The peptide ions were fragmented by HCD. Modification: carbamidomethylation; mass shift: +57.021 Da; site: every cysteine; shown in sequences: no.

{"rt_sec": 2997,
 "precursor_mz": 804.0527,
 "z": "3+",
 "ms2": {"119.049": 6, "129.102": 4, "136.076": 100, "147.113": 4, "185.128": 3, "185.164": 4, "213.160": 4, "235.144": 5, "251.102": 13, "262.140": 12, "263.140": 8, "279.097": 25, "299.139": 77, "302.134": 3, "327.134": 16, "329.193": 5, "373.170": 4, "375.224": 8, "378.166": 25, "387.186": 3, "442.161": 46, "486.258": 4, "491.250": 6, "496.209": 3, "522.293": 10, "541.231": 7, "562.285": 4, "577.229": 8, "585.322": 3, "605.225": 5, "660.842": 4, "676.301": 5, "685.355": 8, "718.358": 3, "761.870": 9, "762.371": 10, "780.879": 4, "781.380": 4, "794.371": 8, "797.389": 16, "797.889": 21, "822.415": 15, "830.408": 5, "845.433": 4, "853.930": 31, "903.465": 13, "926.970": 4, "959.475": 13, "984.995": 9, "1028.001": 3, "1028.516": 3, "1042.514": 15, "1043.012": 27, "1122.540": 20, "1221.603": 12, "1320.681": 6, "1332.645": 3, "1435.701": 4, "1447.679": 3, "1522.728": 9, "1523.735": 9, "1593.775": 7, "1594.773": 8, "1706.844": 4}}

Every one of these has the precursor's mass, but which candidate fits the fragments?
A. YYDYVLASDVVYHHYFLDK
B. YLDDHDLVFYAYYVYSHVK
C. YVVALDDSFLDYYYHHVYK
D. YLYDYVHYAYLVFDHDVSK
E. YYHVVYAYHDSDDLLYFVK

Answer: A
Matched fragment ions of the b and y series: 25 for A, 1 for B, 2 for C, 4 for D and 3 for E.

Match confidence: 0.99
Peak labels: 129.102 [y1-H2O], 136.076 [imm. Y], 147.113 [y1], 185.128 [internal LA], 185.164 [internal VL-CO], 213.160 [internal VL], 235.144 [internal YV-CO], 251.102 [internal YD-CO], 262.140 [y2], 263.140 [internal YV], 279.097 [internal YD], 299.139 [a2], 302.134 [internal SDV], 327.134 [b2], 373.170 [internal ASDV], 375.224 [y3], 378.166 [internal DYV], 387.186 [internal LASD], 442.161 [b3], 491.250 [internal DYVL], 522.293 [y4], 541.231 [internal YDYV], 577.229 [a4], 605.225 [b4], 660.842 [y10++], 685.355 [y5], 718.358 [y11++], 761.870 [y12++], 762.371 [y12++ iso1], 797.389 [y13++], 797.889 [y13++ iso1], 822.415 [y6], 853.930 [y14++], 903.465 [y15++], 959.475 [y7], 984.995 [y16++], 1042.514 [y17++], 1043.012 [y17++ iso1], 1122.540 [y8], 1221.603 [y9], 1320.681 [y10], 1435.701 [y11], 1522.728 [y12], 1523.735 [y12 iso1], 1593.775 [y13], 1594.773 [y13 iso1], 1706.844 [y14]